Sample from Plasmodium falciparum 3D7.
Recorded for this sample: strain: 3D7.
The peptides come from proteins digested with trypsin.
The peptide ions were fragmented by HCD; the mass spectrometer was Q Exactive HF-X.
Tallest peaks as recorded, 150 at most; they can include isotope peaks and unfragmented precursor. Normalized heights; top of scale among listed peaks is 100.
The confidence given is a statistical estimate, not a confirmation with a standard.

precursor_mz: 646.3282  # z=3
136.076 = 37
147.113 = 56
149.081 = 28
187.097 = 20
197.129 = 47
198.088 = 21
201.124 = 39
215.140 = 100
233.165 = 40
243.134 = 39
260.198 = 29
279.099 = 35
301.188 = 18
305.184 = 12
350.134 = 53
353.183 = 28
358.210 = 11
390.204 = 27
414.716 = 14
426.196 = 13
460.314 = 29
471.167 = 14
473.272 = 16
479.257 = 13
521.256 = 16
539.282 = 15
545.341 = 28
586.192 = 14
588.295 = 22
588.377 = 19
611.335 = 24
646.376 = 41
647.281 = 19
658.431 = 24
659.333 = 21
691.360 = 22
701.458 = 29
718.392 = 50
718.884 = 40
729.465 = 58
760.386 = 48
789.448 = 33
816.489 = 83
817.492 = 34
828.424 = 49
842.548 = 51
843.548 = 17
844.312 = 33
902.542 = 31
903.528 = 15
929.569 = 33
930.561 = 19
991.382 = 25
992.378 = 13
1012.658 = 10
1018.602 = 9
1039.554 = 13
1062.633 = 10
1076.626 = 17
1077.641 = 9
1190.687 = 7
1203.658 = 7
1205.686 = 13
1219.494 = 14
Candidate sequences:
1. QNMDDKEFLDLQSIIK	0.99
Calculated monoisotopic mass: 1935.9612 Da
Error: +0.8 ppm
Bond coverage: 8 of 15
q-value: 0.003
Protein: RNA (Uracil-5-)methyltransferase, putative (PF3D7_1133800, Q8II27)
Residues: 301-316
Organism: Plasmodium falciparum
Precursor neutral mass: 1935.963 Da
Annotation: 147.113 [y1], 260.198 [y2], 390.204 [EFL internal], 460.314 [y4], 471.167 [b4-H2O], 586.192 [b5-H2O], 588.377 [y5], 701.458 [y6], 816.489 [y7], 817.492 [y7 isotope], 844.312 [b7-NH3], 929.569 [y8], 991.382 [b8-NH3], 992.378 [b8-NH3 isotope], 1205.686 [y10], 1219.494 [b10-NH3]